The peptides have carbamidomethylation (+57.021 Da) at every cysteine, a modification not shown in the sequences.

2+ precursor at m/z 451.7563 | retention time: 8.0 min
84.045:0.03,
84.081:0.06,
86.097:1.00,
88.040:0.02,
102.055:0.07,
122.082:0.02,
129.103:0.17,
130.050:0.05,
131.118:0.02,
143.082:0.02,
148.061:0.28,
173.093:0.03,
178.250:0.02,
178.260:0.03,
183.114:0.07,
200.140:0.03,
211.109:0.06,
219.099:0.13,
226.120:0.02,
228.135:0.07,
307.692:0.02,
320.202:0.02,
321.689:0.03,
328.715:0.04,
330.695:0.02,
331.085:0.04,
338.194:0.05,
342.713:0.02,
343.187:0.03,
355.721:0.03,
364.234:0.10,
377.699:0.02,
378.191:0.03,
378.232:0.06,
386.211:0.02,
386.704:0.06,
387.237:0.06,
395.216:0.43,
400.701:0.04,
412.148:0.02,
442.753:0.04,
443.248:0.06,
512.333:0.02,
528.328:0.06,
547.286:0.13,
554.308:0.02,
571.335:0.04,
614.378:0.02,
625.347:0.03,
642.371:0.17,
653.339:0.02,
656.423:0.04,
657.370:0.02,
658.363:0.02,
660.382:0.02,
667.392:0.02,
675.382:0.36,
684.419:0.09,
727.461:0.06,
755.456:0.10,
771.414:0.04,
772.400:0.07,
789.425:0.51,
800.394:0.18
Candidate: INKRTAAE (confident, 99%)
PTMs: none; Calculated mass: 901.4981 Da; Precursor error: -0.1 ppm; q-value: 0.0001
Annotation:
148.061	y1
219.099	y2
547.286	y5
675.382	y6
338.194	y6^2
789.425	y7
395.216	y7^2
228.135	b2
512.333	b4
684.419	b6
342.713	b6^2
755.456	b7
378.232	b7^2
130.050	y1-18
657.370	y6-18
771.414	y7-18
772.400	y7-17
386.211	y7-18^2
386.704	y7-17^2
211.109	b2-17
667.392	b6-17
200.140	a2
656.423	a6
727.461	a7
442.753	precursor-18^2
443.248	precursor-17^2
143.082	int(AA)
173.093	int(TA)
84.045	E-18 immonium
84.081	K-17 immonium
86.097	L/I immonium
102.055	E immonium

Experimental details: Taxon: Homo sapiens. Conditions of this sample: material: cell lysate affinity pull-down; extract: anti-HA pull-down. The digestion used Glu-C. Which instrument and fragmentation? Orbitrap Fusion Lumos and HCD.